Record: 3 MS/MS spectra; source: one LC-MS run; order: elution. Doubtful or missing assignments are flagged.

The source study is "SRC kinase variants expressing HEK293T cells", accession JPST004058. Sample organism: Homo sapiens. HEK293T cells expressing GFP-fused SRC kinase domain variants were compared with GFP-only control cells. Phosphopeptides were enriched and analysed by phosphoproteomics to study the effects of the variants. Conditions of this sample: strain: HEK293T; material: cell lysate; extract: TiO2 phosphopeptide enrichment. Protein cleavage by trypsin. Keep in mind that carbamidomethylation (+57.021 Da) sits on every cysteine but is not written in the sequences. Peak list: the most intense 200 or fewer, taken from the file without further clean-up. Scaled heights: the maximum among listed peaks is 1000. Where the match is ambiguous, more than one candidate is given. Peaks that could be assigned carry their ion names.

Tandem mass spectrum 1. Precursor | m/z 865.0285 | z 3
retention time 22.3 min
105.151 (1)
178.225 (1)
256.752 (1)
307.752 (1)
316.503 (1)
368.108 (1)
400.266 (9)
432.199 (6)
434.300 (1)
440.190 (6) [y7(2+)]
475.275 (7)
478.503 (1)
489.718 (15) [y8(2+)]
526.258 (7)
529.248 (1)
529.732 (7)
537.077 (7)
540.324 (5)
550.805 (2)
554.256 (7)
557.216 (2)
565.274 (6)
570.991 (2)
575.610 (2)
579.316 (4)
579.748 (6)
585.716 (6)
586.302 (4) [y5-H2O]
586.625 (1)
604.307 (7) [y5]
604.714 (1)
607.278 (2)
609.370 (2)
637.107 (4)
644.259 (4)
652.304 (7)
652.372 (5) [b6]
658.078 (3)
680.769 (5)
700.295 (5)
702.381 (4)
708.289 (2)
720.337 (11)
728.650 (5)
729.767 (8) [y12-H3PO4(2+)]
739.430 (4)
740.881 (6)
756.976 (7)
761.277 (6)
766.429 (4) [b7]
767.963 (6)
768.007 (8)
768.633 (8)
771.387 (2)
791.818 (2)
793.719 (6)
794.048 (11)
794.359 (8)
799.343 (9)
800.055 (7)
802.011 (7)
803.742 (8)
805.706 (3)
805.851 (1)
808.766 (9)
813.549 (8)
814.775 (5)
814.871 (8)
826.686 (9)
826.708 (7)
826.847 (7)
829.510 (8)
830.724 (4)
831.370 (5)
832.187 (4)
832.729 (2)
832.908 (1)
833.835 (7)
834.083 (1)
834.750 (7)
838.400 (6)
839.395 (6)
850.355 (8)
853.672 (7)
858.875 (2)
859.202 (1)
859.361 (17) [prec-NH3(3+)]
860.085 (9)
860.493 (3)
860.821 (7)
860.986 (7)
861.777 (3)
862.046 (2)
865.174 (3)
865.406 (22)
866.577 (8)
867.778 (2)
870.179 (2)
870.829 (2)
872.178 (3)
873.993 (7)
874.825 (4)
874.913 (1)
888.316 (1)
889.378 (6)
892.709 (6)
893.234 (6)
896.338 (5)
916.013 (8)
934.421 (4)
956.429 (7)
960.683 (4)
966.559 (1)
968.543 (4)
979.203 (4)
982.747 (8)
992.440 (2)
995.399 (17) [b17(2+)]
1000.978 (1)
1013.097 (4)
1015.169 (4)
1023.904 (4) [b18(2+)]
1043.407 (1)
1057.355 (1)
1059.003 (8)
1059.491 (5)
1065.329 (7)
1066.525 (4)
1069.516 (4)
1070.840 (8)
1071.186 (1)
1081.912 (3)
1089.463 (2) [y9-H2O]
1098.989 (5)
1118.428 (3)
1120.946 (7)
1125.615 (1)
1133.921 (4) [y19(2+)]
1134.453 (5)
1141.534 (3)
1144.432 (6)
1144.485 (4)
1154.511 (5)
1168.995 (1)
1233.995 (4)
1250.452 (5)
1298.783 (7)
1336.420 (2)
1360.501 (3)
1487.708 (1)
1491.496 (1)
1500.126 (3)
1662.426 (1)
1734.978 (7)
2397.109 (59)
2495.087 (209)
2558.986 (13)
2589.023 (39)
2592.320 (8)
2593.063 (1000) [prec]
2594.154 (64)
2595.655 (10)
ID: AVRPEVNTVAS[+79.9663]S[+79.9663]DEVCDGDREK
Est. probability: 25%
Other possibilities: AVRPEVNT[+79.9663]VASS[+79.9663]DEVCDGDREK (20%); AVRPEVNT[+79.9663]VAS[+79.9663]SDEVCDGDREK (15%)

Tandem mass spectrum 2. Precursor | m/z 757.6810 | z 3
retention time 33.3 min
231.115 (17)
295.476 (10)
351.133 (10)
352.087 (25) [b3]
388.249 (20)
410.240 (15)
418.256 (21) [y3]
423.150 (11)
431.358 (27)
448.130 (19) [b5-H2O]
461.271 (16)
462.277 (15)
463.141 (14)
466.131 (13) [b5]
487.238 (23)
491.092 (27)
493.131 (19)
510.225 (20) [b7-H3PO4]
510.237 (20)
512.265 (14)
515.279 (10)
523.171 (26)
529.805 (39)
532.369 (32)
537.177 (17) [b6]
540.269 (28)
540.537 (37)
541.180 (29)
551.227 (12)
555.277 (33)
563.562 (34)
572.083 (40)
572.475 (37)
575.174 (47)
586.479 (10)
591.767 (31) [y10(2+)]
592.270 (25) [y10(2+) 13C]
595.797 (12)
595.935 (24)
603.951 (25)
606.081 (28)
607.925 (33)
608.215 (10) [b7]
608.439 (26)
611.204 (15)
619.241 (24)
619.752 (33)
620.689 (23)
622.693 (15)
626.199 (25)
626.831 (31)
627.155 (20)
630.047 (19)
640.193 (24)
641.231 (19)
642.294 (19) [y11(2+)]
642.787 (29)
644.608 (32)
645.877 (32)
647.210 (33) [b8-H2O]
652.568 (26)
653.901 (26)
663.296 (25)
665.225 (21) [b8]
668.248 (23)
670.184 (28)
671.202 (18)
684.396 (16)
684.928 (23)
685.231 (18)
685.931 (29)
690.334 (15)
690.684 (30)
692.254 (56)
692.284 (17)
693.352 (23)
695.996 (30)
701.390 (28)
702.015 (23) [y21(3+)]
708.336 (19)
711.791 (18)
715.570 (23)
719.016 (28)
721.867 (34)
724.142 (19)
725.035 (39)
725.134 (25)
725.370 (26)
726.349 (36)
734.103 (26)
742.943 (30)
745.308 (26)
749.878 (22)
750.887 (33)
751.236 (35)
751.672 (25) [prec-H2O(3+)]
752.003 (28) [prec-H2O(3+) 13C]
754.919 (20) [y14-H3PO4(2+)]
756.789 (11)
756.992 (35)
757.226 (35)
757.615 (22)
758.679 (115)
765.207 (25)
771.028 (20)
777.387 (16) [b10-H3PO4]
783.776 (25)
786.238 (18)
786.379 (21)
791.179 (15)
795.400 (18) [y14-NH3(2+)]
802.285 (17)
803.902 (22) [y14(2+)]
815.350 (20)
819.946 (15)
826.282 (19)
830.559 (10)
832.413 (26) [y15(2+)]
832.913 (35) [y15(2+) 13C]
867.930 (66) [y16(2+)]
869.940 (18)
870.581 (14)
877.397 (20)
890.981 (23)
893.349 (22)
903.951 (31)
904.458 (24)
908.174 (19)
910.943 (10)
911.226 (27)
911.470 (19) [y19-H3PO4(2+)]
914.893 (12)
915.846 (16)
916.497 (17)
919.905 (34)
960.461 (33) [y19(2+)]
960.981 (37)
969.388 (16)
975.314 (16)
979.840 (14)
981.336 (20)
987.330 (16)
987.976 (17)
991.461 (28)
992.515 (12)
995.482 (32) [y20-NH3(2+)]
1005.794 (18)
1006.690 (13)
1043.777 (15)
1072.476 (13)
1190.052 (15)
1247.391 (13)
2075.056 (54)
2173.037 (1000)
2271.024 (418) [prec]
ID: S[+79.9663]PSGGAAGPLLTPSQS[+79.9663]LDGSRR
Est. probability: 40%
Other possibilities: S[+79.9663]PSGGAAGPLLTPS[+79.9663]QSLDGSRR (20%); S[+79.9663]PSGGAAGPLLTPSQSLDGS[+79.9663]RR (20%); S[+79.9663]PSGGAAGPLLT[+79.9663]PSQSLDGSRR (5%)

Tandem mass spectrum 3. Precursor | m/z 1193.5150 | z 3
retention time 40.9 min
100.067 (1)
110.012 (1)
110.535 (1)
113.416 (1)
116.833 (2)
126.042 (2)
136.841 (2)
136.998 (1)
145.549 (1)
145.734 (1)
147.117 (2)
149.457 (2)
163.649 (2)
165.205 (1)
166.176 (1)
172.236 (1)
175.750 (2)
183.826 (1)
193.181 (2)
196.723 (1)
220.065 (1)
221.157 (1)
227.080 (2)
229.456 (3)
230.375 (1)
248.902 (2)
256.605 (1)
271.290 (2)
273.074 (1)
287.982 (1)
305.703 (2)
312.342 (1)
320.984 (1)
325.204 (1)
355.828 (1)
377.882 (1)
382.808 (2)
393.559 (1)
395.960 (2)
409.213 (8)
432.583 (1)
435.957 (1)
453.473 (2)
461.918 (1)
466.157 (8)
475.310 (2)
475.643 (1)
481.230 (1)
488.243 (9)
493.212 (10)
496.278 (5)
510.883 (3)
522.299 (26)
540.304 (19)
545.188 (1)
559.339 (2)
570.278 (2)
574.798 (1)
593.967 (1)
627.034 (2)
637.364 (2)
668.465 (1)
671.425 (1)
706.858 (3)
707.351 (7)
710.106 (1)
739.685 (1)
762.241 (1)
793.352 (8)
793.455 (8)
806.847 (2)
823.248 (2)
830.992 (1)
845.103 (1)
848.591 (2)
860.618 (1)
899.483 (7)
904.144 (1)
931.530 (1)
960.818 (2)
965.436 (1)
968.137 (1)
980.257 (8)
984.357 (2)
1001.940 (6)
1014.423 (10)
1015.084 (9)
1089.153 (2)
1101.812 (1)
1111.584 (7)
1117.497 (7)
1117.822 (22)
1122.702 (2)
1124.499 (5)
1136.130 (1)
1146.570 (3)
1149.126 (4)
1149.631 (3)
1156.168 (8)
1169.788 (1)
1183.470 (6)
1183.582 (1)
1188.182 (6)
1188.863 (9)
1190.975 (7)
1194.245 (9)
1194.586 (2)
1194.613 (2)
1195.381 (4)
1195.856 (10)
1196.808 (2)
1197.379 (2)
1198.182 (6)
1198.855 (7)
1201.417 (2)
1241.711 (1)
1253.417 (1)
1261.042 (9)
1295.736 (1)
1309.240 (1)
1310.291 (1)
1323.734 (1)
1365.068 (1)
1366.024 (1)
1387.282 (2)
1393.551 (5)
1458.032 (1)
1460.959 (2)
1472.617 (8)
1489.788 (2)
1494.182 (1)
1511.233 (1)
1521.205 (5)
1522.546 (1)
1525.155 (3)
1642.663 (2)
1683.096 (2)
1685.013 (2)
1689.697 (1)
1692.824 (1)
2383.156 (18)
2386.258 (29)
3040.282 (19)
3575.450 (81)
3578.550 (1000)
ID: unassigned